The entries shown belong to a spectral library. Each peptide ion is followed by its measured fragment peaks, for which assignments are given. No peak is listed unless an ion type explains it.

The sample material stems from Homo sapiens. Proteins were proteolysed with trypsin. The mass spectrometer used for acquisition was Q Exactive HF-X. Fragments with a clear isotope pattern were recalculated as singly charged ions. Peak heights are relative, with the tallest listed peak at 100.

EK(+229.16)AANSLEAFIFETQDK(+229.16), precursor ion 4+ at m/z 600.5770
102.055;15 (a1) | 120.081;93 (imm F) | 230.171;96 (tag ion) | 348.156;7 (int EAF) |
376.277;100 (y1) | 469.301;6 (b2-H2O) | 473.294;9 (y2-H2O) | 487.309;21 (b2) |
540.338;8 (b3-H2O) | 558.347;15 (b3) | 619.363;21 (y3) | 629.383;11 (b4) |
720.411;18 (y4) | 743.427;6 (b5) | 812.448;10 (b6-H2O) | 830.459;7 (b6) |
831.443;7 (y5-H2O) | 849.455;8 (y5) | 926.515;7 (b7-NH3) | 943.546;6 (b7) |
1055.561;9 (b8-NH3) | 1072.587;13 (b8) | 1126.598;8 (b9-NH3) | 1143.623;17 (b9)
Conf.: firm, 99%

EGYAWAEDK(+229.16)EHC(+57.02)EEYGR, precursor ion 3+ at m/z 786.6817
102.055;5 (a1) | 110.072;12 (imm H) | 112.087;3 (imm R-NH3) | 136.076;100 (imm Y) |
158.093;3 (y1-NH3) | 159.077;3 (a2) | 159.092;33 (imm W) | 169.061;9 (b2-H2O) |
175.119;12 (y1) | 187.072;18 (b2) | 193.098;6 (int GY-CO) | 221.093;5 (int GY) |
230.130;7 (int AW-CO) | 230.171;20 (tag ion) | 232.141;4 (y2) | 258.125;9 (int AW) |
292.130;3 (int GYA) | 298.098;2 (int HC(+57.02)) | 322.141;3 (a3) | 332.125;18 (b3-H2O) |
350.136;21 (b3) | 395.205;15 (y3) | 403.162;5 (b4-H2O) | 419.124;3 (int C(+57.02)EE) |
421.171;3 (b4) | 487.309;2 (int K(+229.16)E) | 524.248;8 (y4) | 589.242;3 (b5-H2O) |
602.336;3 (int EDK(+229.16)) | 653.291;7 (y5) | 813.322;16 (y6) | 950.381;17 (y7) |
1079.424;4 (y8) | 1436.683;32 (y9) | 1551.711;12 (y10) | 1662.742;6 (y11-H2O) |
1680.754;16 (y11) | 1751.792;44 (y12) | 1919.855;3 (y13-H2O) | 1920.844;6 (y13-NH3) |
1937.871;27 (y13) | 2008.908;16 (y14)
Conf.: firm, 99%

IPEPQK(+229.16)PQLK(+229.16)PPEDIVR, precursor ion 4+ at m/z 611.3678
101.071;5 (imm Q) | 102.055;6 (imm E) | 175.119;21 (y1) | 183.150;9 (a2) |
211.145;7 (b2) | 230.171;100 (tag ion) | 387.273;16 (y3) | 502.299;5 (y4) |
583.378;30 (int PQK(+229.16)) | 696.463;11 (int K(+229.16)PQL) | 825.449;29 (y7) | 1182.708;7 (y8) |
1295.791;8 (y9) | 1423.845;5 (y10) | 1520.904;47 (y11) | 1878.165;15 (y12) |
2006.219;5 (y13) | 2103.275;60 (y14) | 2214.305;6 (y15-H2O)
Conf.: firm, 99%